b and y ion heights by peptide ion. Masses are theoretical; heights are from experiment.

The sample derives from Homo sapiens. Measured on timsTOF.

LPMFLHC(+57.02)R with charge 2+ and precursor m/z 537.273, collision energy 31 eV
335.150/22% <y2>
472.209/25% <y3>
489.253/16% <b4>
585.293/46% <y4>
602.337/9% <b5>
732.361/100% <y5>
863.401/23% <y6>
960.454/30% <y7>

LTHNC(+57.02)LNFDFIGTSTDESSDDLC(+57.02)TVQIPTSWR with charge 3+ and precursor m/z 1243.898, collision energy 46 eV
448.230/67% <y3>
558.251/67% <b9++>
646.331/100% <y5>
688.327/52% <b11++>
759.415/76% <y6>
853.398/59% <b7>
887.473/78% <y7>
947.436/48% <y16++>
1087.589/19% <y9>
1098.989/63% <y19++>
1178.024/63% <y21++>
1234.566/33% <y22++>
1247.620/34% <y10>
1262.562/44% <b10>
1360.704/41% <y11>
1375.646/47% <b11>
1542.682/49% <b27++>

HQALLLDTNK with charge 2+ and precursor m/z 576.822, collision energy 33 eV
266.125/41% <b2>
337.162/100% <b3>
450.246/75% <b4>
477.230/68% <y4>
563.330/47% <b5>
676.414/60% <b6>
703.398/54% <y6>
791.441/46% <b7>
816.483/64% <y7>
887.520/39% <y8>
1015.578/46% <y9>

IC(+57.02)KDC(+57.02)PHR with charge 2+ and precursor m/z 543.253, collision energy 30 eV
402.217/88% <b3>
409.231/69% <y3>
684.288/51% <y5>
812.383/60% <y6>
972.414/100% <y7>

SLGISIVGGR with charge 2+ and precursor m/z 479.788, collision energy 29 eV
258.145/50% <b3>
388.230/87% <y4>
501.314/100% <y5>
588.346/56% <y6>
758.452/42% <y8>

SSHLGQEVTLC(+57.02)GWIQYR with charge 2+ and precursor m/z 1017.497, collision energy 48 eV
312.130/54% <b3>
425.214/67% <b4>
466.241/57% <y3>
482.236/81% <b5>
579.325/100% <y4>
610.294/72% <b6>
739.337/40% <b7>
822.426/43% <y6>
838.405/53% <b8>
939.453/27% <b9>
982.456/82% <y7>
1196.588/48% <y9>
1424.699/23% <y11>
1552.758/20% <y12>

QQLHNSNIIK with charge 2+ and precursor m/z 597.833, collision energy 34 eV
257.124/85% <b2>
370.208/100% <b3>
487.324/40% <y4>
574.356/42% <y5>
688.399/85% <y6>
822.385/51% <b7>
825.458/22% <y7>
935.469/38% <b8>
938.542/51% <y8>
1048.553/68% <b9>